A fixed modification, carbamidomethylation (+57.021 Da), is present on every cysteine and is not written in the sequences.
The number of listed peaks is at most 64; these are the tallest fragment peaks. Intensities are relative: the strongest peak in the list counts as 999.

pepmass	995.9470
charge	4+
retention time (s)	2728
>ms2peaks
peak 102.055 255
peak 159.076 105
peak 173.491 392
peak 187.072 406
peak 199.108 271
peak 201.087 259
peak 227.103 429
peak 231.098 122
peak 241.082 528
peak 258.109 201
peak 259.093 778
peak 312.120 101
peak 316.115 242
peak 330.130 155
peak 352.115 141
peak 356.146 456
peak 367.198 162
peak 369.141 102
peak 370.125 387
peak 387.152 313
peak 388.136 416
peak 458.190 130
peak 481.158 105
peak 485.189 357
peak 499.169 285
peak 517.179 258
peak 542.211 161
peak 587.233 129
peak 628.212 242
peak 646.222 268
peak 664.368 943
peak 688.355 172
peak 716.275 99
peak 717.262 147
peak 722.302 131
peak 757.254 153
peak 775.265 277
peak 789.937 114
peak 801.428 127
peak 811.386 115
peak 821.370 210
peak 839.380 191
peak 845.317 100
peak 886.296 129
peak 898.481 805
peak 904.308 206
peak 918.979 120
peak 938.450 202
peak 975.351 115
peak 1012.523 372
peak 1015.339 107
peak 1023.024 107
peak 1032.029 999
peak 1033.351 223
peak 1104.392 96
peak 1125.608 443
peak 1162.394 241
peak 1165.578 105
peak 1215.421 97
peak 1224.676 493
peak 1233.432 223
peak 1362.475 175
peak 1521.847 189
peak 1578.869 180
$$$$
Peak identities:
mz,ion
102.06,a1
159.08,int. GE-CO
187.07,int. GE
199.11,int. PT
201.09,int. EA
227.10,int. PE
231.10,a2
241.08,b2-H2O
258.11,int. EAG
259.09,b2
312.12,int. EEA-H2O
316.12,int. GEE
330.13,int. EEA
356.15,int. PEE
367.20,y3
370.13,b3-H2O
387.15,int. EAGE
388.14,b3
485.19,int. PEEE
499.17,b4-H2O
517.18,b4
542.21,int. PEEEG
628.21,b5-H2O
646.22,b5
664.37,y6
688.36,y19+++
757.25,b6-H2O
775.27,b6
789.94,y15++
801.43,y7
886.30,b7-H2O
898.48,y8
904.31,b7
918.98,y17++
1012.52,y9
1015.34,b8-H2O
1023.02,y19-H2O++
1032.03,y19++
1033.35,b8
1125.61,y10
1162.39,b9
1215.42,b10-H2O
1224.68,y11
1233.43,b10
1362.48,b11
1521.85,y14
1578.87,y15
Assignment: EEEEEEEEEAEAGEEAVPEEEGPTVVLNPHPSLGYK (confident)
Monoisotopic mass: 3979.7495 Da | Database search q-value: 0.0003 | Protein match: Chromogranin-A (CHGA, P10645) | Location: 228-263 | Protein's organism: Homo sapiens | Neutral mass: 3979.759 Da

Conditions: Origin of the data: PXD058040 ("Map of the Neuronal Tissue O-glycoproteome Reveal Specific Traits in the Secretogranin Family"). Organism of origin: Homo sapiens. The study maps GalNAc-type O-glycosylation and glycosaminoglycan (GAG) attachment sites on neuronal proteins. These runs analyse GAG-glycopeptides from the secretome of wild-type SH-SY5Y neuroblastoma cells, used to identify GAG attachment sites, for example on Chromogranin A. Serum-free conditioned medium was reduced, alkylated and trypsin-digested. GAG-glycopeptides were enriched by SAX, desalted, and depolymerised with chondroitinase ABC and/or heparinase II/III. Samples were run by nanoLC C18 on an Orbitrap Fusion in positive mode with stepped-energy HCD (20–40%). Sample conditions: strain: SH-SY5Y; material: conditioned culture medium (secretome); genotype: wild type; medium: serum-free RPMI. Protease for the digest: trypsin. These are HCD spectra acquired on Orbitrap Fusion.